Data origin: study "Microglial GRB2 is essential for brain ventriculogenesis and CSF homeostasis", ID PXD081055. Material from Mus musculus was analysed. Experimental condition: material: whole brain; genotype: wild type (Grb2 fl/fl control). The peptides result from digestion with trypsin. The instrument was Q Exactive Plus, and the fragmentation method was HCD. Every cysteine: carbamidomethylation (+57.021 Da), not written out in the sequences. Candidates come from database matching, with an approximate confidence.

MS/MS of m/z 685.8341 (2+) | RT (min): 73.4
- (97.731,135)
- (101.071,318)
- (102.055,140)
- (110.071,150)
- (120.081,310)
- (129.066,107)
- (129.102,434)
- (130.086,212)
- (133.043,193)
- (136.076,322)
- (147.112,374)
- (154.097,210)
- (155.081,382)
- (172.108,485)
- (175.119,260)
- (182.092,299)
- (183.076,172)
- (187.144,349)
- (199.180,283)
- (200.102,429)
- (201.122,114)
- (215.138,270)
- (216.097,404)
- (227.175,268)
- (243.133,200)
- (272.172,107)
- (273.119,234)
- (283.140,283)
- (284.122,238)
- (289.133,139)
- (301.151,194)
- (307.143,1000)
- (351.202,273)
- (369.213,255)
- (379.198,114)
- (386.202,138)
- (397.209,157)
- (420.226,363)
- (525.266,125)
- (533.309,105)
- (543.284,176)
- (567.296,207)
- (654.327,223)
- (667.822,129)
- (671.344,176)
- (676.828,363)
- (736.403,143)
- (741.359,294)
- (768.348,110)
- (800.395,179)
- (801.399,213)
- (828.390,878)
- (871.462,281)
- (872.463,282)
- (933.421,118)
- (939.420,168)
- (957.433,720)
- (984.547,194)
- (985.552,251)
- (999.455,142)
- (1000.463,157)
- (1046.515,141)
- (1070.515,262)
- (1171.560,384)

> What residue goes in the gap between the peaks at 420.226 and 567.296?
Subtraction gives 147.070, which matches the residue mass of phenylalanine (F) (147.068).

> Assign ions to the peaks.
a_1 (101.071), Imm-E (102.055), Imm-F (120.081), y_1-H2O (129.102), y_1-NH3 (130.086), Imm-C(cam) (133.043), y_1 (147.112), a_2 (172.108), b_2-H2O (182.092), b_2-NH3 (183.076), internal TL-CO (187.144), b_2 (200.102), internal TL (215.138), internal LE (243.133), b_3-H2O (283.140), b_3-NH3 (284.122), y_2-H2O (289.133), b_3 (301.151), y_2 (307.143), b_4-NH3 (397.209), y_3 (420.226), b_5-H2O (525.266), y_4 (567.296), y_5 (654.327), prec-H2O²⁺ (676.828), y_6 (741.359), y_7 (828.390), b_9-H2O (933.421), y_8-H2O (939.420), y_8 (957.433), b_10-H2O (1046.515), y_9 (1070.515), y_10 (1171.560)

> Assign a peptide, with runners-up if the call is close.
QATLESSSFLCK
Match probability: 99%
Alternative assignments: none close
Likely also present: NTGLITVQGPVDR, charge 2, m/z 685.37; its peaks: y_1 (175.119), b_2 (216.097), b_3 (273.119), b_4 (386.202), y_5 (543.284), y_6 (671.344), y_8 (871.462), y_9 (984.547)